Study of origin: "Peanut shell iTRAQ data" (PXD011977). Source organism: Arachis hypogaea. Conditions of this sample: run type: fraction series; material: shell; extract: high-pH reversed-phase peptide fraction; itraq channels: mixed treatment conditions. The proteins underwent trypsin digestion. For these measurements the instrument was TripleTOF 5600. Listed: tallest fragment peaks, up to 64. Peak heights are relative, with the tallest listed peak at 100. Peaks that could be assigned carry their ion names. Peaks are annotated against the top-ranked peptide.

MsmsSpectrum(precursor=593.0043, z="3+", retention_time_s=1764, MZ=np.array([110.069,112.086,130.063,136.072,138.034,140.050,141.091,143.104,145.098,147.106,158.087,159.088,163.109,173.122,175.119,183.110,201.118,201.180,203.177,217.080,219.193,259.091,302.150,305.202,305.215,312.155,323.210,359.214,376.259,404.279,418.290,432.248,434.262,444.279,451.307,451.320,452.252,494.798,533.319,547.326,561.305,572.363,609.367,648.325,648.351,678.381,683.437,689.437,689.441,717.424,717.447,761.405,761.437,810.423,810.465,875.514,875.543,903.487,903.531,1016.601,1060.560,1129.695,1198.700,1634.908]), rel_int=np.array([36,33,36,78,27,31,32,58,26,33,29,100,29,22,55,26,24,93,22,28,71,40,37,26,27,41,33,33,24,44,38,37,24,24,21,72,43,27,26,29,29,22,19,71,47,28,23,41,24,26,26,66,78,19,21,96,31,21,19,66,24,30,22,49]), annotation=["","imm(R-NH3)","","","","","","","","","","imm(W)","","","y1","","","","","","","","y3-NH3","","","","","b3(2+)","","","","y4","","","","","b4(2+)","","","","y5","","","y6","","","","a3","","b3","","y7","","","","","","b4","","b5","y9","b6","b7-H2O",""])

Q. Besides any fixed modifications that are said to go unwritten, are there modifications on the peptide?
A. Modified: yes (an iTRAQ 8-plex tag on the N-terminus).

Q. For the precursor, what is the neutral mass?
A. Take the m/z, subtract 1.00728, multiply what remains by 3, and you get 1775.991 Da.

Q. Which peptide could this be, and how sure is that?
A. (+304.21)-RQQWLLSELSGR (99%)

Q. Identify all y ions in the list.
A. y1, y4, y5, y6, y7 and y9.

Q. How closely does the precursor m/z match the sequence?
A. The m/z calculates to 593.0056, so the error is -2.2 ppm.

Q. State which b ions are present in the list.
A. b3, b4, b5 and b6.